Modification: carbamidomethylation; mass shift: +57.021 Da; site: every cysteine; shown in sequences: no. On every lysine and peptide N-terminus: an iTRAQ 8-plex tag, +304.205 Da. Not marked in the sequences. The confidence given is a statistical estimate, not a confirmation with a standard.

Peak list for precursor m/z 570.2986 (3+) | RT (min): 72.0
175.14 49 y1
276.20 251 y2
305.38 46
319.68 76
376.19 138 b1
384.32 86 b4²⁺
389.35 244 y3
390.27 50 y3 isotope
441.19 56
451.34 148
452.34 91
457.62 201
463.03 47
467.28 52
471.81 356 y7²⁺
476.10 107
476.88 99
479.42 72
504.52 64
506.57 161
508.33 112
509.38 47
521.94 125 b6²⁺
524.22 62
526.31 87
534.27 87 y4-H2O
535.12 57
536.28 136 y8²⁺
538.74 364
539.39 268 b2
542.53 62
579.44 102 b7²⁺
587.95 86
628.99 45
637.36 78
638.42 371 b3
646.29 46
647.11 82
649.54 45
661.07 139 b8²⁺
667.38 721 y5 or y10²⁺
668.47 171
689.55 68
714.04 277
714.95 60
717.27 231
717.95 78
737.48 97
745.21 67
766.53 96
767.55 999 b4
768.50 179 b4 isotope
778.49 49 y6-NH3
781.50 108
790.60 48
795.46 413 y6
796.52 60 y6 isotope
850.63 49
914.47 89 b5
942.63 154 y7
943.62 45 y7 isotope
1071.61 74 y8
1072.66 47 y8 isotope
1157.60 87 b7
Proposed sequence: AYVEFQDYITR
Est. probability: 99%
Mods: only the fixed ones
Calculated mass: 1707.8775 Da
Precursor mass error: -2.1 ppm
Bond coverage: 10 of 10
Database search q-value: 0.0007
Protein: Nuclear receptor subfamily 2 group C member 1 (Nr2c1, Q8VIJ4)
Position in protein: 515-525

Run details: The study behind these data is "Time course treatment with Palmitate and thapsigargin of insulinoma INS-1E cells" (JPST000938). Derived from Rattus rattus. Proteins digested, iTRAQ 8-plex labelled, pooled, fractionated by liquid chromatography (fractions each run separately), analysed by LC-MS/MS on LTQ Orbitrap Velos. Conditions of this sample: material: INS-1E insulinoma cells; strain: INS-1E. Digest: trypsin. Instrument: LTQ Orbitrap Velos, CID. The fragment scans are low resolution (about ±0.5 m/z).